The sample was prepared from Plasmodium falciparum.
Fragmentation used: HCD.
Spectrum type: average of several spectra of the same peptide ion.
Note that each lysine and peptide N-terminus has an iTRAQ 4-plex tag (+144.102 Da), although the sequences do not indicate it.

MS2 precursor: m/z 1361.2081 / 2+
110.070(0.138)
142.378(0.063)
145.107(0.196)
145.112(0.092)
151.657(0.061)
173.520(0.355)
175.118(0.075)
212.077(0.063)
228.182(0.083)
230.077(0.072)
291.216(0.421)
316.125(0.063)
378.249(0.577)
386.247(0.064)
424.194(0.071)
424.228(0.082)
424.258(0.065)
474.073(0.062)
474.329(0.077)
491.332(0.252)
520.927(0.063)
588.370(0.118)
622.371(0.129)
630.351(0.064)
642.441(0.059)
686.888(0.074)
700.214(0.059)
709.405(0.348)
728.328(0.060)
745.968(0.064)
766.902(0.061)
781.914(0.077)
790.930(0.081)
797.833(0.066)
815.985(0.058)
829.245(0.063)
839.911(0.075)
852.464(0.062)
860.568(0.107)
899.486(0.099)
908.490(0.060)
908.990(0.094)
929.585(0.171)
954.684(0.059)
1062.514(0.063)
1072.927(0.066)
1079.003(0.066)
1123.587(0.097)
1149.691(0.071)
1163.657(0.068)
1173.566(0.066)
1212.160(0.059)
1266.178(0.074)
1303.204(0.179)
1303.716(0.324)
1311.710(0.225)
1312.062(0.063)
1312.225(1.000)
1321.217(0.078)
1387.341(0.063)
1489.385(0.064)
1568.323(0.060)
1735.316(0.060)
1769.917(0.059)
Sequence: GKNKS(ph)SENIQSNNVSMISK, probability 0.65 or GKNKSS(ph)ENIQSNNVSMISK, probability 0.30
Same sequence; the site is what is uncertain.
Identified fragments for the leading candidate: 145.112 (tag ion); 291.216 (y1); 316.125 (SNN internal); 378.249 (y2); 474.329 (b2); 491.332 (y3); 588.370 (b3); 622.371 (y4); 709.405 (y5); 860.568 (b4); 908.490 (b13-H3PO4++); 908.990 (b13-H3PO4++ isotope); 929.585 (b5-H3PO4); 1123.587 (y9); 1312.225 (precursor-H3PO4++)